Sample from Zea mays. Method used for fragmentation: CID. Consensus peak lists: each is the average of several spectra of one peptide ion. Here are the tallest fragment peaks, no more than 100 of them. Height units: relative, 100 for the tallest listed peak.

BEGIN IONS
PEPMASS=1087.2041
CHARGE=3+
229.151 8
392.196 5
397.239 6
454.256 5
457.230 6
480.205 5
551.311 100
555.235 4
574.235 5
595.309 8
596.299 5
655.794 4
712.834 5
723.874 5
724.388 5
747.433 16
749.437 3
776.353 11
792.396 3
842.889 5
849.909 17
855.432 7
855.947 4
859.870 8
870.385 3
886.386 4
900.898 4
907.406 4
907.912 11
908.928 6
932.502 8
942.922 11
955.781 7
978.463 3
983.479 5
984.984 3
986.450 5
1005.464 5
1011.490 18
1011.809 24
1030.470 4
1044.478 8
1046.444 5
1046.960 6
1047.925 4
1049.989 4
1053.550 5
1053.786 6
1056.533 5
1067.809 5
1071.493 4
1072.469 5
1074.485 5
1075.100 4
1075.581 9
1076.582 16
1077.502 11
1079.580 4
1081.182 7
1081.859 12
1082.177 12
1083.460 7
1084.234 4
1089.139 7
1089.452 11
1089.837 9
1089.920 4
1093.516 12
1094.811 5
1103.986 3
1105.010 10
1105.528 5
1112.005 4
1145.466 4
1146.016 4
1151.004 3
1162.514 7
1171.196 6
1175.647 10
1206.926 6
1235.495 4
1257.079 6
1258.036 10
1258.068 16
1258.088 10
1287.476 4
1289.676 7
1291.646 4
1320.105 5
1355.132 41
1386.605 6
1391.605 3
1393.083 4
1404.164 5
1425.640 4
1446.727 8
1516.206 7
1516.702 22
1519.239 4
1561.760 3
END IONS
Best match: TATHALSQIQGGEEQFDASNVDGRPVPGPAPL
Reliability: 90%
Other contenders: none in contention
Chemical formula: C140H219N41O49; Monoisotopic mass: 3258.5905 Da
Fragment assignments: 229.15: y2; 397.24: y4; 454.26: y5; 551.31: y6; 747.43: y8; 1075.58: y11; 1446.73: y15; 723.87: y15^2; 1561.76: y16; 983.48: y19^2; 1105.01: y22^2; 595.31: b6; 776.35: b15^2; 849.91: b16^2; 907.41: b17^2; 942.92: b18^2; 986.45: b19^2; 1257.08: b24^2; 1355.13: b26^2; 1516.21: b30^2; 792.40: b8-18; 1081.18: precursor-18^3; 457.23: int(SQIQ); 724.39: y15^2+i; 1105.53: y22^2+i; 1516.70: b30^2+i